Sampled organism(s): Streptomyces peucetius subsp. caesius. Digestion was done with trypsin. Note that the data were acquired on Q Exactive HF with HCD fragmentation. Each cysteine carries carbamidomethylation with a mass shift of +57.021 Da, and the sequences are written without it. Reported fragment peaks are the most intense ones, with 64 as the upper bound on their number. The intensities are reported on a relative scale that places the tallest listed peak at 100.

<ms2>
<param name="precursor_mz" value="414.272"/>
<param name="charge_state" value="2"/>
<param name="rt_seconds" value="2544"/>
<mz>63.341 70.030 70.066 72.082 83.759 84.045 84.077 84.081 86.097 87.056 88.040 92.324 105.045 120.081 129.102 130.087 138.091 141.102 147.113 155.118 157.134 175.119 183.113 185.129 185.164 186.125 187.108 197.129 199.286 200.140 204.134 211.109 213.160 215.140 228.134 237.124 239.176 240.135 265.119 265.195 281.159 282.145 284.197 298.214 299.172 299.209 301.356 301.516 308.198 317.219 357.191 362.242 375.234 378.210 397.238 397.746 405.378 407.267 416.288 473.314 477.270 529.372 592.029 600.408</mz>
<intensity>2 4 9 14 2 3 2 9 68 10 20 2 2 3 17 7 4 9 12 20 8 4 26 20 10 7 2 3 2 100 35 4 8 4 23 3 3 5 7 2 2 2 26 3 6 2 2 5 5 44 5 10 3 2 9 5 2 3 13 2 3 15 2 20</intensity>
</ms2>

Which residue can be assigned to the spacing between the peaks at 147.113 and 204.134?
The two peaks differ by 57.021; this matches glycine (G), residue mass 57.021.

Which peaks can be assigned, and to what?
72.082 imm V | 84.081 imm K-NH3 | 86.097 imm L/I | 87.056 a1+ | 129.102 y1-H2O+ | 130.087 y1-NH3+ | 147.113 y1+ | 157.134 int(LA-CO) | 185.129 int(LA) | 185.164 int(LV-CO) | 186.125 y2-H2O+ | 187.108 y2-NH3+ | 200.140 a2+ | 204.134 y2+ | 211.109 b2-NH3+ | 213.160 int(LV) | 228.134 b2+ | 281.159 b3-H2O+ | 282.145 b3-NH3+ | 284.197 int(ALV) | 298.214 int(LAL) | 299.172 b3+ | 299.209 y3-H2O+ | 317.219 y3+ | 416.288 y4+ | 529.372 y5+ | 600.408 y6+

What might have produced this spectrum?
NLALVIGK 99%